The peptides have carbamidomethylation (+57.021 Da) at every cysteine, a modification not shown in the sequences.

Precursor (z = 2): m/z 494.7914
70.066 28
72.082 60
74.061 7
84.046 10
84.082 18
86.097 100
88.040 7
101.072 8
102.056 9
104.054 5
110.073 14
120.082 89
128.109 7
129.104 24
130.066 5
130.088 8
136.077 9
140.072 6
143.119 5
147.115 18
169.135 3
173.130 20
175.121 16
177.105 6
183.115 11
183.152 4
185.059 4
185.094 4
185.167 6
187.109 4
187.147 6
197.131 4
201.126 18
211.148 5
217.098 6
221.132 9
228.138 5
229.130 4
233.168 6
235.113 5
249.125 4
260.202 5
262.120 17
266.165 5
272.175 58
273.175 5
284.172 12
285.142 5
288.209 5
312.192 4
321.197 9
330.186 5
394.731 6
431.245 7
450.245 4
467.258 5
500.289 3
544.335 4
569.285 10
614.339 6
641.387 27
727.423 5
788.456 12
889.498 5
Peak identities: y1 (147.12), y2 (284.17), y3 (431.25), y4 (544.34), y5 (641.39), y5^2 (321.20), y6 (788.46), y6^2 (394.73), y7 (889.50), b2 (201.13), y1-H2O (129.10), y1-NH3 (130.09), y2-H2O (266.17), b2-H2O (183.12), b3-H2O (330.19), a2 (173.13), int(PI-CO) (183.15), int(PI) (211.15), int(TF-CO) (221.13), int(TF) (249.13), immonium P (70.07), immonium V (72.08), immonium T (74.06), immonium K-NH3 (84.08), immonium L/I (86.10), immonium H (110.07), immonium F (120.08)
Possible sequences:
  VTFPIFHK: 0.99
Mods: none
Elemental formula: C50H73N11O10
Theoretical neutral mass: 987.5542 Da
Precursor error: +14.2 ppm
Bond coverage: 7 of 7
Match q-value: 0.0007
Taxon: Homo sapiens
Measured neutral mass: 987.568 Da
Cleavage: one end was not made by the enzyme

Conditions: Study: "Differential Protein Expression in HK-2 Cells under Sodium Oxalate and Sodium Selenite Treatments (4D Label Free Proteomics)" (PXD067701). Sample: Homo sapiens. Urea lysis, FASP trypsin digestion; nanoLC (EASY nLC 1200, 30 cm C18, 150 min gradient) on Q Exactive HF-X, data-dependent acquisition, HCD top 60. Experimental condition: strain: HK-2; material: cells. Enzymatic digestion was performed using trypsin. The spectra were recorded with HCD fragmentation.